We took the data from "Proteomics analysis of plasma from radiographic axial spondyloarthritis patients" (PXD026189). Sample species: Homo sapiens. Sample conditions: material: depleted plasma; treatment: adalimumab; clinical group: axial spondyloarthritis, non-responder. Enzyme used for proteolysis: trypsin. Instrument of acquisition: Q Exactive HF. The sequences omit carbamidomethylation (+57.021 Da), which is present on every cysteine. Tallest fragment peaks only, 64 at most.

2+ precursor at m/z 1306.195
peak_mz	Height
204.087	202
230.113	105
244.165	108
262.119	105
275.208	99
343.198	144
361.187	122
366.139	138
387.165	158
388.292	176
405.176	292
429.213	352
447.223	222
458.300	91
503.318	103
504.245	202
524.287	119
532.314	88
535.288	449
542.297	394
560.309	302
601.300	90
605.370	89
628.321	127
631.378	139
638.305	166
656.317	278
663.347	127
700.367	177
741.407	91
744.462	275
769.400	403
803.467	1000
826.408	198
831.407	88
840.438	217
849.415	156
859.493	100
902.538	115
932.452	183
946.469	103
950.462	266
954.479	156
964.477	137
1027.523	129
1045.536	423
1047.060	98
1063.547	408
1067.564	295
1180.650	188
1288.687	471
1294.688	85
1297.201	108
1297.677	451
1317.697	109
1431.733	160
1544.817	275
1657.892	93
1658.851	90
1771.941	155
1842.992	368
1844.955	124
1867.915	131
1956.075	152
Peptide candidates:
1. NFVASHIANILNSEELDIQDLKK	99%
PTMs: none; Molecular formula: C115H187N31O38; Backbone bonds with an ion: 16 of 22; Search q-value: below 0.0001; From protein: Apolipoprotein B-100 (APOB, P04114); Order not fixed by the main ion series: N1-F2, A4-S5, S13-L16
Assignments:
262.119: b2+
275.208: y2+
361.187: b3+
388.292: y3+
503.318: y4+
628.321: a6+
631.378: y5+
638.305: b6-H2O+
656.317: b6+
741.407: a7+
744.462: y6+
769.400: b7+
840.438: b8+
859.493: y7+
954.479: b9+
1047.060: y18++
1067.564: b10+
1180.650: b11+
1294.688: b12+
1297.677: p-NH3++
1317.697: y11+
1431.733: y12+
1544.817: y13+
1657.892: y14+
1771.941: y15+
1842.992: y16+
1867.915: b17+
1956.075: y17+